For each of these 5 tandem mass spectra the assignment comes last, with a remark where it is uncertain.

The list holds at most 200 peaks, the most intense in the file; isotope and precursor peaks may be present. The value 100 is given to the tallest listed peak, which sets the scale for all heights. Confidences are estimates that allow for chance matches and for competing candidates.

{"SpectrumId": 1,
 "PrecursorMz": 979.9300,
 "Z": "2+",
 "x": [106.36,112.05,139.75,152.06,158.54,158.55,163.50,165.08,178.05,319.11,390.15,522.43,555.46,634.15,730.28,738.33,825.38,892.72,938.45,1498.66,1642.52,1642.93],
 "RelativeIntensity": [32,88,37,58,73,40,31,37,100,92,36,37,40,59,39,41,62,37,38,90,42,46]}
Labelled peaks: no ion series assigned
Matches: unassigned

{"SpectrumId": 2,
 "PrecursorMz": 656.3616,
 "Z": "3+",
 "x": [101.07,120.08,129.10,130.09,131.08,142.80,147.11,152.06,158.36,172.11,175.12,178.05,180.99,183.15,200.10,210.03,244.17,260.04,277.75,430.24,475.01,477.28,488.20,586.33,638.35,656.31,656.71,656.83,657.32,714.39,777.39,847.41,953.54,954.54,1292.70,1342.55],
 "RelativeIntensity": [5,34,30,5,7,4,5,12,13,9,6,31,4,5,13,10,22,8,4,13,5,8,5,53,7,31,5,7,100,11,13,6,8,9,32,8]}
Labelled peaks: no ion series assigned
Matches: unknown

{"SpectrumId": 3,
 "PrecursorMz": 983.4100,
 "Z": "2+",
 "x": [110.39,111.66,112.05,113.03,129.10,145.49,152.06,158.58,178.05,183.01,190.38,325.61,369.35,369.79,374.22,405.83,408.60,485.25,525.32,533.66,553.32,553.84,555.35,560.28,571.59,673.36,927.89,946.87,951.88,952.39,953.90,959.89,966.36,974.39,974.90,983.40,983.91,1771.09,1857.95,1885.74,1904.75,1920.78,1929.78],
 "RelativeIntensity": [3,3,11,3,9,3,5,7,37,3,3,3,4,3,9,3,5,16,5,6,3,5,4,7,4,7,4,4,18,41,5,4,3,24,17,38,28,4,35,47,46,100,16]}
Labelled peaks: no ion series assigned
Matches: unidentified

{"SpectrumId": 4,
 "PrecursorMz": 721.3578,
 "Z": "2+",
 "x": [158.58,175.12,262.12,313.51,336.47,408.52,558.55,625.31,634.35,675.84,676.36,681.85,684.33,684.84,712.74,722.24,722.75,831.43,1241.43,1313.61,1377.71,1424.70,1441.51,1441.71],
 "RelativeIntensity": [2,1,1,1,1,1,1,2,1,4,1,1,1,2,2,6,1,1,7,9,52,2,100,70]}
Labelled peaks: no ion series assigned
Matches: unknown

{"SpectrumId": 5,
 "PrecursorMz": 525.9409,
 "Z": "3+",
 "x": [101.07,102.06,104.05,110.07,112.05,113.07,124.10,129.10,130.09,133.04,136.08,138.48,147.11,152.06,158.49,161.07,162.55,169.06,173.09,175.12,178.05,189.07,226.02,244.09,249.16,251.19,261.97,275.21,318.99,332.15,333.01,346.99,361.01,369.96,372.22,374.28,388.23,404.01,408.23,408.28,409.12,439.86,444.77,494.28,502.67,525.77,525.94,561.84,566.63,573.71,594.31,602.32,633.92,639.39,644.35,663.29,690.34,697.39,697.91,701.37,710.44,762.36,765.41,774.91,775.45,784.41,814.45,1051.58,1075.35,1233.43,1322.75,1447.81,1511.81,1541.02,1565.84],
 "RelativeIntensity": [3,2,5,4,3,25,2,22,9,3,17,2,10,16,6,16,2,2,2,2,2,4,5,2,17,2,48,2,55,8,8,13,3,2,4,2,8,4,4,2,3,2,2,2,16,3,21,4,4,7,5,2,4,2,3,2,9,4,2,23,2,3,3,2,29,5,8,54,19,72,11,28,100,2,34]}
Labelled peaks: 701.37: y7; 814.45: y8; 332.15: b5(2+); 104.05: imm M; 762.36: b6; 133.04: imm C(cam); 644.35: y6; 101.07: imm Q; 663.29: b5; 175.12: y1
Matches: {"M(+15.99)KQVC(+57.02)VLGNGQLGR": "55%"}

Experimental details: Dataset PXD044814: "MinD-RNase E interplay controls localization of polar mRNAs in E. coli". Source species: Escherichia coli. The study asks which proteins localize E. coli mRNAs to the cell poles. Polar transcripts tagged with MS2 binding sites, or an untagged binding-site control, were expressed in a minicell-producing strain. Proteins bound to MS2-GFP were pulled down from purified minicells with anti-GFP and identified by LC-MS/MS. The sample was digested using trypsin. Mass spectrometer used: Q Exactive Plus. Where isotope peaks gave a fragment's charge, it was converted to its singly charged m/z.